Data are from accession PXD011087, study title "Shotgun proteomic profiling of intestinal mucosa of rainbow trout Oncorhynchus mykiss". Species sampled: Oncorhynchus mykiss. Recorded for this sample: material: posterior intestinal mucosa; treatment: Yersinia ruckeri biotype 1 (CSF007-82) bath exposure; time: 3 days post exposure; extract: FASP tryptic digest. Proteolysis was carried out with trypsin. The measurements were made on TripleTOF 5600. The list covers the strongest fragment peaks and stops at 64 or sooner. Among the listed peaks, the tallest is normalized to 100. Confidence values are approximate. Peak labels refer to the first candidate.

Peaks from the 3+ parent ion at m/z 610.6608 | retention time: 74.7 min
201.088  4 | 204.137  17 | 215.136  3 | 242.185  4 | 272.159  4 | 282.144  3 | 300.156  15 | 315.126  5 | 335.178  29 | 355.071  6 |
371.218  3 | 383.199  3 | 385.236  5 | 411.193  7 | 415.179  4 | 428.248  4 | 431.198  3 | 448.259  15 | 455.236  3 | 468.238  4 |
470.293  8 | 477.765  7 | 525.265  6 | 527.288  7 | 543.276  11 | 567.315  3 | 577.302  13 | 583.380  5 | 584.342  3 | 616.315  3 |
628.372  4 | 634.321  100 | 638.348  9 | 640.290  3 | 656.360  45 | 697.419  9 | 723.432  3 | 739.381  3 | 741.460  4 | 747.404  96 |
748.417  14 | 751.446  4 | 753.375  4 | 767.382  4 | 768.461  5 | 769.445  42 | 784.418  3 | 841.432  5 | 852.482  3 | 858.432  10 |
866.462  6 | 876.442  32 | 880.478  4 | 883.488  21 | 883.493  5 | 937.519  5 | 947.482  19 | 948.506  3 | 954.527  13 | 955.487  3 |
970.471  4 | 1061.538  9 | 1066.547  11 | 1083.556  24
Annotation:
204.14  y2
335.18  y3
448.26  y4
577.30  y5
634.32  y6
747.40  y7
876.44  y8
947.48  y9
1061.54  y10
300.16  b3
428.25  b4
543.28  b5
656.36  b6
769.45  b7
883.49  b8
954.53  b9
477.77  b9^2
1083.56  b10
616.32  y6-H2O
858.43  y8-H2O
282.14  b3-H2O
525.27  b5-H2O
638.35  b6-H2O
751.45  b7-H2O
866.46  b8-NH3
1066.55  b10-NH3
272.16  a3
201.09  int AE
242.19  int LK
431.20  int GEIM
470.29  int LKDL
Proposed peptide: GELKDLLNAELGEIMGK
Match confidence: 0.99
Modified residues: none
Calculated monoisotopic mass: 1828.9605 Da
Backbone bonds with an ion: 13 of 16
Neutral mass: 1828.961 Da